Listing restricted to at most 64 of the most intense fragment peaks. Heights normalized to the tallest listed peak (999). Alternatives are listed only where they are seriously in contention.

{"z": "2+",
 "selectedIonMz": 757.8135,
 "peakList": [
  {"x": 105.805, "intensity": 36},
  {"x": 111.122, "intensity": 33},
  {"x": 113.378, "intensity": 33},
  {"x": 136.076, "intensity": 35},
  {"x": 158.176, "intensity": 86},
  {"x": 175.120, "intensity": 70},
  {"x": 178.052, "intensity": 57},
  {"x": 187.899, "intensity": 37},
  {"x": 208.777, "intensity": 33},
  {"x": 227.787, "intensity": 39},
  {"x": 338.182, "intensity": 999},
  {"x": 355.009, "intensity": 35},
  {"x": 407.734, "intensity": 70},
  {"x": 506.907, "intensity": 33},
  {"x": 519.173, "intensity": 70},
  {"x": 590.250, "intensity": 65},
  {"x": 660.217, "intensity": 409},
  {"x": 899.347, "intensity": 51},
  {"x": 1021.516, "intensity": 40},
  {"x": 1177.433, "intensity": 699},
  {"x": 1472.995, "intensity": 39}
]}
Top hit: GYDRYEDYDYR
Posterior probability: 75%
Also possible: -
Observed mass: 1513.612 Da
Marked peaks: 136.076 = immonium Y, 175.120 = y1, 338.182 = y2, 590.250 = y8^2+, 899.347 = b7, 1177.433 = b9

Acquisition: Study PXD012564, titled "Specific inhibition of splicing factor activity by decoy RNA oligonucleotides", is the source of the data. Organism: Homo sapiens. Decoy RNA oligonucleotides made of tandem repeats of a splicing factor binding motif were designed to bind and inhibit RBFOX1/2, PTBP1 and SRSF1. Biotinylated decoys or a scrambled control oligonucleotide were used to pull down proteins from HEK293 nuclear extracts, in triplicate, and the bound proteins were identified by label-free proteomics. Sample details: strain: HEK293; material: nuclear extract; extract: biotinylated RNA oligonucleotide pull-down. Enzyme used for proteolysis: trypsin. The experiment used Q Exactive as its mass spectrometer. The peak lists were processed by MaxQuant, which moves fragments of known charge to their 1+ m/z.